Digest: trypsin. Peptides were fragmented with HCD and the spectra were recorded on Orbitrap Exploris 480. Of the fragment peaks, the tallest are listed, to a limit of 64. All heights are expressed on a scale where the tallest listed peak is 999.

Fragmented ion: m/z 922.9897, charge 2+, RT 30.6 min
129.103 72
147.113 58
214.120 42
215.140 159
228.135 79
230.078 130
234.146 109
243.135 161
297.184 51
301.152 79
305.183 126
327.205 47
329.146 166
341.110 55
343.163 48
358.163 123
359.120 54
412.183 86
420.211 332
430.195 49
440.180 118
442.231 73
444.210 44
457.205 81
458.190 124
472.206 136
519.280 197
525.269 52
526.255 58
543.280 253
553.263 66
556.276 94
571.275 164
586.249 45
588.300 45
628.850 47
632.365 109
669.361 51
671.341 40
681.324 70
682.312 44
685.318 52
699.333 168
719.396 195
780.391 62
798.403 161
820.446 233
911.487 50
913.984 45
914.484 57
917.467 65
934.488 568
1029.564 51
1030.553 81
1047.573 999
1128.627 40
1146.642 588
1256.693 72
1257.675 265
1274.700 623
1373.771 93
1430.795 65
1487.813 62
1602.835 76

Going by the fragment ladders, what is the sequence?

The precursor has m/z 922.9897 and charge 2+, which gives a neutral mass of 1843.965 Da.

y ions in order from the C-terminus, measured from water plus a proton (19.018):
y1 147.113: +128.095 = K
y2 234.146: +87.033 = S
y3 305.183: +71.037 = A
y4 420.211: +115.028 = D
y5 519.280: +99.069 = V
y6 632.365: +113.085 = L/I
y7 719.396: +87.031 = S
y8 820.446: +101.050 = T
y9 934.488: +114.042 = N
y10 1047.573: +113.085 = L/I
y11 1146.642: +99.069 = V
y12 1274.700: +128.058 = Q
y13 1373.771: +99.071 = V
y14 1430.795: +57.024 = G
y15 1487.813: +57.018 = G
y16 1602.835: +115.022 = D
Delta mass, final y ion to intact peptide (MH+): 242.14 = maybe E + L/I, or K + N; order not shown

Starting from a proton (1.007), the b series reads from the N-terminus:
b2 243.135: +242.128 = maybe E + L/I, or K + N; order not shown
b3 358.163: +115.028 = D
b? 472.206: +114.043 = tentatively N, or G + G
b? 571.275: +99.069 = V
b? 699.333: +128.058 = Q
b? 798.403: +99.070 = V
b? 911.487: +113.084 = L/I

Combined: (242.128 Da)DGGVQVLNTSLVDASK. These steps give only the mass of each gap. Any L could be I.

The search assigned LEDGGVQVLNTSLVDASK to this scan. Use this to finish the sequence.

242.128 Da is LE, whose residues add up to 242.127.
The peptide's calculated mass is 1843.953 Da.

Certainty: 0.99
Peak assignments:
y1+: 147.113
y2+: 234.146
y3+: 305.183
y4+: 420.211
y5+: 519.280
y6+: 632.365
y7+: 719.396
y8+: 820.446
y9+: 934.488
y10+: 1047.573
y11+: 1146.642
y12+: 1274.700
y13+: 1373.771
y14+: 1430.795
y15+: 1487.813
y16+: 1602.835
b2+: 243.135
b3+: 358.163
b5+: 472.206
b6+: 571.275
b7+: 699.333
b8+: 798.403
b9+: 911.487
y1-H2O+: 129.103
y9-NH3+: 917.467
y10-H2O+: 1029.564
y10-NH3+: 1030.553
y11-H2O+: 1128.627
y12-H2O+: 1256.693
y12-NH3+: 1257.675
y12-H2O++: 628.850
b6-H2O+: 553.263
b7-H2O+: 681.324
b7-NH3+: 682.312
b8-H2O+: 780.391
a2+: 215.140
a5+: 444.210
a6+: 543.280
a7+: 671.341
parent-H2O++: 913.984
int(GGV): 214.120
int(VQ): 228.135
int(DGG): 230.078
int(VQV): 327.205
int(DGGV): 329.146
int(EDGG): 359.120
parent-H2O++ iso1: 914.484